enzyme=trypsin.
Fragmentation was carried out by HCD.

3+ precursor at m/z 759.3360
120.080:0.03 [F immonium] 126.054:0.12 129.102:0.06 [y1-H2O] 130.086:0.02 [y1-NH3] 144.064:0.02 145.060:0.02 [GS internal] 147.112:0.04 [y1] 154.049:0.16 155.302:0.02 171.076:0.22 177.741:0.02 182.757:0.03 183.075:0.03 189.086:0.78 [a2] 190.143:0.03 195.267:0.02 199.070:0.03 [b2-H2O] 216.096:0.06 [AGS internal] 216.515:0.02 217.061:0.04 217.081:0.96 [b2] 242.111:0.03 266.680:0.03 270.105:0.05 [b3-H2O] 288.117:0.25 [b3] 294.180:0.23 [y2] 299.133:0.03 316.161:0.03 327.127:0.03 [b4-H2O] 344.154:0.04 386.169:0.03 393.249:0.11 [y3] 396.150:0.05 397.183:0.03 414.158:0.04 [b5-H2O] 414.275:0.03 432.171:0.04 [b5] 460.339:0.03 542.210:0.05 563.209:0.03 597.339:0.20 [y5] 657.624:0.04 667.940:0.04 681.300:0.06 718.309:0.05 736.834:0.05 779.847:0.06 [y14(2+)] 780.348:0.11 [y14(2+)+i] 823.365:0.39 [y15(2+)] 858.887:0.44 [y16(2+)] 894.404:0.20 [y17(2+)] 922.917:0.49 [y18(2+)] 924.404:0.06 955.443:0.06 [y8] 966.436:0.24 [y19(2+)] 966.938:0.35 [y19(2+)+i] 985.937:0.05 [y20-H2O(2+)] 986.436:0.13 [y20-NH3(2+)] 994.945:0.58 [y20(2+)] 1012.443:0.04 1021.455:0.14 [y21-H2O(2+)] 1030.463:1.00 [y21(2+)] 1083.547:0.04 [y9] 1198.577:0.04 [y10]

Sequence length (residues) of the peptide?
It has 23 residues.

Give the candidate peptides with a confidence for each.
SEAGSGAASSSGEDKENDGFVFK 0.99

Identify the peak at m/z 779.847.
You are looking at y14(2+) at m/z 779.847, which corresponds to the last 14 residues (SSGEDKENDGFVFK), charge 2+.

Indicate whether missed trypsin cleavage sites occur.
Missed sites: 1, after K15.

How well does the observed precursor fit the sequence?
Theoretical m/z 759.3365; mass error -0.7 ppm.

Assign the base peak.
The peak at m/z 1030.463 is y21(2+): the last 21 residues (AGSGAASSSGEDKENDGFVFK), charge 2+.